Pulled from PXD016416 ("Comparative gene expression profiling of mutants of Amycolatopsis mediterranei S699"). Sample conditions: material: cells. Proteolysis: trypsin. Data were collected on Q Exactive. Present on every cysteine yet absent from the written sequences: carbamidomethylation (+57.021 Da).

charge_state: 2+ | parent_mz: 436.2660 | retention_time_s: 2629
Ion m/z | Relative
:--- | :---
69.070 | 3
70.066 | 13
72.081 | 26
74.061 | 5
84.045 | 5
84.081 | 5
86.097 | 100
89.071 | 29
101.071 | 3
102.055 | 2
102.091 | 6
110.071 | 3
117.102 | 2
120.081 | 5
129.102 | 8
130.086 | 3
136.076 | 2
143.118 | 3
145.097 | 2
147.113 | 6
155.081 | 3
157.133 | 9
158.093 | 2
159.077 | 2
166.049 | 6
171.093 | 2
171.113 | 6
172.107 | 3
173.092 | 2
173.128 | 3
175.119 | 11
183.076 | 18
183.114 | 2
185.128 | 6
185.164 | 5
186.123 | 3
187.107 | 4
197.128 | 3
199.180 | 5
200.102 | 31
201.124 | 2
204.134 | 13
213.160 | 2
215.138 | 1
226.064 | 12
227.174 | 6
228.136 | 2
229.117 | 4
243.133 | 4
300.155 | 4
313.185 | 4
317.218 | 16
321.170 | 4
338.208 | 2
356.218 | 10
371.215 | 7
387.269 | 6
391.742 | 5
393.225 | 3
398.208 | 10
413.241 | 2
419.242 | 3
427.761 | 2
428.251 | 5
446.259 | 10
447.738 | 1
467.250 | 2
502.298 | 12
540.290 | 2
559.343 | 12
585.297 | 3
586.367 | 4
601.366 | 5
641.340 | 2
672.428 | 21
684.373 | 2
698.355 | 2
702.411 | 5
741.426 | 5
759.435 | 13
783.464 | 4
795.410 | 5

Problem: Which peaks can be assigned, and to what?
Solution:
- 147.113: y1
- 204.134: y2
- 317.218: y3
- 446.259: y4
- 559.343: y5
- 672.428: y6
- 200.102: b2
- 313.185: b3
- 129.102: y1-H2O
- 130.086: y1-NH3
- 186.123: y2-H2O
- 187.107: y2-NH3
- 428.251: y4-H2O
- 783.464: y7-NH3
- 391.742: y7-H2O^2
- 183.076: b2-NH3
- 172.107: a2
- 143.118: int(LG-CO)
- 171.113: int(LG)
- 199.180: int(LI-CO)
- 215.138: int(IE-CO)
- 227.174: int(LI)
- 243.133: int(IE)
- 300.155: int(ELG)
- 338.208: int(LIE-H2O)
- 356.218: int(LIE)
- 413.241: int(IELG)
- 84.045: immonium E-H2O
- 84.081: immonium K-NH3
- 86.097: immonium L/I
- 101.071: immonium Q
- 102.055: immonium E

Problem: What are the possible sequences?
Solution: AQLIELGK
Chance of being right: 99%

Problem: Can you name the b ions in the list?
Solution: b2 and b3.

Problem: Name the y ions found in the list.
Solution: y1, y2, y3, y4, y5 and y6.

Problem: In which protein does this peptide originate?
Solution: Integral membrane protein (RAM_06530, A0A9R0NSD3), residues 170 to 177.

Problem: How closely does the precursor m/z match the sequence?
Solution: The calculated m/z equals 436.2660; accordingly, the error equals 0.0 ppm.